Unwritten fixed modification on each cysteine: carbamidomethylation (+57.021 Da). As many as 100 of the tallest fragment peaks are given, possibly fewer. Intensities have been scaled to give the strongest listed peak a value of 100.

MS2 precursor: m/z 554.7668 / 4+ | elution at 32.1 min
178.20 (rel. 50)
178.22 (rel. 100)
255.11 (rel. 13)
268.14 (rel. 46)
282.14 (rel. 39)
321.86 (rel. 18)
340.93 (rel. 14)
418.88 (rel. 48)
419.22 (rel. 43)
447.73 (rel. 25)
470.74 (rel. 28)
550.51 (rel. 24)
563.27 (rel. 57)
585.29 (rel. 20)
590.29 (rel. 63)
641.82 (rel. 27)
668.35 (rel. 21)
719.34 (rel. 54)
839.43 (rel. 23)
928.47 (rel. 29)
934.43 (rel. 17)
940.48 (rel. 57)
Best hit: DRPGHVSQK(+114.04)YSQEGNSGQK, 90%
Chemical formula: C90H142N32O34 | Theoretical neutral mass: 2215.0366 Da | Mass error: +0.7 ppm | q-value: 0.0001 | Protein's organism: Homo sapiens | Precursor neutral mass: 2215.038 Da
Fragment annotation:
mz,ion
419.22,y4
590.29,y6
719.34,y7
934.43,y9
563.27,b5
282.14,b5^2+
641.82,b10^2+
255.11,b2-NH3
550.51,precursor-NH3^4+

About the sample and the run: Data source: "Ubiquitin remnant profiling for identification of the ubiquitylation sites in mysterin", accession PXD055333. Biological source: Homo sapiens. Experimental condition: strain: HEK293T; material: cells; genotype: mysterin RING finger mutant (H4014N) overexpression; extract: K-ε-GG ubiquitin remnant peptide enrichment. Proteins were proteolysed with trypsin. Instrument used: Orbitrap Fusion Lumos. Fragmentation used: HCD.